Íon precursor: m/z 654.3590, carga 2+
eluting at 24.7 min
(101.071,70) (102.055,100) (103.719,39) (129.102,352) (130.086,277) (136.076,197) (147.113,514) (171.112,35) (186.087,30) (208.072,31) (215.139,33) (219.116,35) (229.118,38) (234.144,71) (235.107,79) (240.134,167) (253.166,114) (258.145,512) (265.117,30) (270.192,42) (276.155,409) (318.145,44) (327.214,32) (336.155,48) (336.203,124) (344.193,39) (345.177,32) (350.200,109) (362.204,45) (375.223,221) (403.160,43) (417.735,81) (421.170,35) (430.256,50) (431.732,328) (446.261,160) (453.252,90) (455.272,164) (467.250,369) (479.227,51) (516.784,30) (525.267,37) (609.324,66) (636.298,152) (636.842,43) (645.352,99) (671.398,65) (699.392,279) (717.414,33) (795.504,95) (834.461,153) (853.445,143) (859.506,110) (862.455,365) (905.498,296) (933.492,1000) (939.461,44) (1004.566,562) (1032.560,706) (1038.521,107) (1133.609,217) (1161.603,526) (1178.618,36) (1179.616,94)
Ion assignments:
101.071	imm. Q
102.055	imm. E
129.102	y(1)-H2O
130.086	y(1)-NH3
136.076	imm. Y
147.113	y(1)
171.112	int(AV)
186.087	int(GQ)
229.118	int(VE)
235.107	int(YA)
253.166	b(2)-NH3
258.145	y(2)-H2O
270.192	b(2)
276.155	y(2)
327.214	b(3)
350.200	b(6)++
375.223	y(3)
431.732	b(7)++
446.261	y(4)
455.272	b(4)
467.250	b(8)++
479.227	int(PFYA)
516.784	b(9)++
609.324	y(5)
645.352	parent-H2O++
671.398	a(6)
699.392	b(6)
834.461	a(7)
853.445	y(7)
862.455	b(7)
905.498	a(8)
933.492	b(8)
1004.566	a(9)
1032.560	b(9)
1038.521	y(9)
1133.609	a(10)
1161.603	b(10)
Possible sequences:
1. LRGQPFYAVEK (near certain)
PTMs: none; Bonds covered: 8 of 10; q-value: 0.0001; Measured neutral mass: 1306.703 Da; Residues the ladder does not order: L1-R2, P5-F6

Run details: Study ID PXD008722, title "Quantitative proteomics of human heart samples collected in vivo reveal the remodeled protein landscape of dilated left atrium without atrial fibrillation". Source organism: Homo sapiens. Conditions of this sample: material: right atrium biopsy; clinical group: mitral valve regurgitation; fraction: 7. Proteolysis was carried out with trypsin. Mass spectrometer: Q Exactive. Fragmentation method: HCD.